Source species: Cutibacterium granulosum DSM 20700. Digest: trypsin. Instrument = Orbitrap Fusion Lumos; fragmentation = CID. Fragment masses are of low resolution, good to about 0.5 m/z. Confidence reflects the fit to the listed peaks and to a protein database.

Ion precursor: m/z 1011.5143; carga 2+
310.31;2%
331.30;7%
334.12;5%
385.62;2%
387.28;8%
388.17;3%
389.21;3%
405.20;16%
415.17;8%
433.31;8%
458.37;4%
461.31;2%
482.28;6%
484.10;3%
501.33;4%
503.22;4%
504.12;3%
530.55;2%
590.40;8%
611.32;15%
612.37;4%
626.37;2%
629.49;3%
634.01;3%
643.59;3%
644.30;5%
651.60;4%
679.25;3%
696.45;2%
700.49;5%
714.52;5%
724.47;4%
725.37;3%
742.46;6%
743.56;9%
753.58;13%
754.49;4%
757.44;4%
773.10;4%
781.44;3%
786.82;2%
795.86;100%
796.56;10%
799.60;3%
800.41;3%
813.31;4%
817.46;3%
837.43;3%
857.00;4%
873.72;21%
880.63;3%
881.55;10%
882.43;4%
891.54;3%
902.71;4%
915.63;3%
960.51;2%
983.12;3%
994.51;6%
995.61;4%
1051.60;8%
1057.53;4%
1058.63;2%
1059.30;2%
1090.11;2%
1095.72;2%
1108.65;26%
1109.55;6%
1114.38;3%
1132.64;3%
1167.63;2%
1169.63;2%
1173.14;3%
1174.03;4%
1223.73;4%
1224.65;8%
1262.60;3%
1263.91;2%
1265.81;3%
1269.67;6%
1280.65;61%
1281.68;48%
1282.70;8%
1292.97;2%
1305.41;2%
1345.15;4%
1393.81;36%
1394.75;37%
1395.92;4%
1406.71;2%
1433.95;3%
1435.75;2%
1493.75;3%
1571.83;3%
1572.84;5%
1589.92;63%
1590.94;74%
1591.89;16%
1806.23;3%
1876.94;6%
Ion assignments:
mz,ion
331.30,y3 +IAK
503.22,y5 +GD
590.40,y6 +S
753.58,y7 +Y
881.55,y8 +Q
994.51,y9 +L
1051.60,y10 +G
1108.65,y11 +G
1223.73,y12 +D
1280.65,y13 +G
1393.81,y14 +I
1589.92,y16 +PV
795.86,y16^2+
873.72,y18^2+ +GV
433.31,b4
629.49,b6 +PV
742.46,b7 +I
799.60,b8 +G
1269.67,b13
1262.60,y13-H2O
1571.83,y16-H2O
1572.84,y16-NH3
611.32,b6-H2O
724.47,b7-H2O
781.44,b8-H2O
405.20,a4
714.52,a7
754.49,y7 isotope
882.43,y8 isotope
995.61,y9 isotope
1109.55,y11 isotope
1281.68,y13 isotope
1394.75,y14 isotope
1590.94,y16 isotope
Suggested sequence: EFGVPVIGDGGLQYSGDIAK - 99%
Formula: C91H140N22O30
Calculated mass: 2021.0106 Da
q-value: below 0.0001
Source protein: Inosine-5'-monophosphate dehydrogenase (guaB, U1EX47)
Taxon: Cutibacterium granulosum
Precursor neutral mass: 2021.014 Da